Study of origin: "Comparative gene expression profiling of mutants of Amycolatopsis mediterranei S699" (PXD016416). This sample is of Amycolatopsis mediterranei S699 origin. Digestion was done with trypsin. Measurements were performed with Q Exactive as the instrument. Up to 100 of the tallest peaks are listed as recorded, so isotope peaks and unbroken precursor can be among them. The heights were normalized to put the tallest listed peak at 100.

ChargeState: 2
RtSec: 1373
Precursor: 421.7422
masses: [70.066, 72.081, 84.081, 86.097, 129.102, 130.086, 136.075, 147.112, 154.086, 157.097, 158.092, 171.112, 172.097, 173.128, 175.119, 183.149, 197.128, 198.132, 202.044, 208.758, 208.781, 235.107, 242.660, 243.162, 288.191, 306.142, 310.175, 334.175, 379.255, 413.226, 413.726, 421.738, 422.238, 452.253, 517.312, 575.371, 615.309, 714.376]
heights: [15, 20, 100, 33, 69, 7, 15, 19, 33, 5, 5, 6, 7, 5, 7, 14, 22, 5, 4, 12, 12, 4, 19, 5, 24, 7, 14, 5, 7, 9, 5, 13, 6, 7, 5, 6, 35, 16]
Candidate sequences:
- KVYAAYK, confident
Precursor mass error: +0.1 ppm | Intensity explained: 58% | Backbone bonds with an ion: 5 of 6 | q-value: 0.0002 | From protein: Pyruvate dehydrogenase E1 component (aceE, A0A9R0NTZ8) | Observed mass: 841.470 Da | Order not shown by the fragments: none
Explained peaks: 147.112 = y(1); 310.175 = y(2); 452.253 = y(4); 615.309 = y(5); 714.376 = y(6); 129.102 = y(1)-H2O; 130.086 = y(1)-NH3; 413.226 = parent-NH3++; 421.738 = parent++; 306.142 = int. YAA; 334.175 = int. VYA; 72.081 = imm V; 84.081 = imm K-NH3; 136.075 = imm Y; 413.726 = parent-NH3++ iso1; 422.238 = parent++ iso1